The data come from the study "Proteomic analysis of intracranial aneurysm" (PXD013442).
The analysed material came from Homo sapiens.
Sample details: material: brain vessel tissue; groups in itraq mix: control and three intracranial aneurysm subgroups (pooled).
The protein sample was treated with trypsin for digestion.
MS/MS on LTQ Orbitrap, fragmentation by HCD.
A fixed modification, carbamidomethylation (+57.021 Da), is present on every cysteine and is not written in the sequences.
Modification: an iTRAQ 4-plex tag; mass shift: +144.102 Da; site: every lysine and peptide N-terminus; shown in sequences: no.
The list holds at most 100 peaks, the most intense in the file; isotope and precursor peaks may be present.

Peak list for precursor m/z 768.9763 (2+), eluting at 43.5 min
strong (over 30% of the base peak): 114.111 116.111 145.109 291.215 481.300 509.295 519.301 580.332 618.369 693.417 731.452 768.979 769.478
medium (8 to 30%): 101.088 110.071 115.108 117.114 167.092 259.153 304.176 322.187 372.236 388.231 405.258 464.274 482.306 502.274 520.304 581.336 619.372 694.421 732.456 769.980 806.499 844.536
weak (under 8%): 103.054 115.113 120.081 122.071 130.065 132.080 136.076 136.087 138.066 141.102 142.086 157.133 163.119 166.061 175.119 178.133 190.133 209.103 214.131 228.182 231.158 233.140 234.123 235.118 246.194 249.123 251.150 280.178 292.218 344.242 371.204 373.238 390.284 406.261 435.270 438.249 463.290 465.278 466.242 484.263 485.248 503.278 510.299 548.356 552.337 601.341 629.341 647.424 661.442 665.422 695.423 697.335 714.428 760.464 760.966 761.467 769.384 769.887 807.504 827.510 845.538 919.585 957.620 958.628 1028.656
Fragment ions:
* 291.215 = y1 +K
* 405.258 = y2 +N
* 519.301 = y3 +N
* 618.369 = y4 +V
* 731.452 = y5 +L
* 844.536 = y6 +I
* 957.620 = y7 +L
* 1028.656 = y8 +A
* 259.153 = b1 +N
* 372.236 = b2 +L
* 509.295 = b3 +H
* 580.332 = b4 +A
* 693.417 = b5 +L
* 806.499 = b6 +I
* 919.585 = b7 +L
* 388.231 = y2-NH3
* 502.274 = y3-NH3
* 601.341 = y4-NH3
* 714.428 = y5-NH3
* 827.510 = y6-NH3
* 231.158 = a1
* 344.242 = a2
* 481.300 = a3
* 552.337 = a4
* 665.422 = a5
* 760.464 = precursor-NH3^2
* 768.979 = precursor^2
* 209.103 = internal HA
* 251.150 = internal LH
* 322.187 = internal LHA
* 435.270 = internal LHAL
* 110.071 = imm H
* 145.109 = whole tag
* 114.111 = reporter
* 115.108 = reporter
* 115.113 = reporter
* 116.111 = reporter
* 117.114 = reporter
* 292.218 = y1 iso1
* 373.238 = b2 iso1
* 406.261 = y2 iso1
* 482.306 = a3 iso1
* 503.278 = y3-NH3 iso1
* 510.299 = b3 iso1
* 520.304 = y3 iso1
* 581.336 = b4 iso1
* 619.372 = y4 iso1
* 694.421 = b5 iso1
* 695.423 = b5 iso2
* 732.456 = y5 iso1
* 760.966 = precursor-NH3^2 iso1
* 761.467 = precursor-NH3^2 iso2
* 769.478 = precursor^2 iso1
* 769.980 = precursor^2 iso2
* 807.504 = b6 iso1
* 845.538 = y6 iso1
* 958.628 = y7 iso1
Possible sequences:
1. NLHALILVNNK, probability 99%
Mass error: -0.7 ppm | Explained intensity: 86% | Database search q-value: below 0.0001 | Source protein: Decorin (DCN, P07585) | Location: 106-116 | Species: Homo sapiens | Stretches of unproven order: none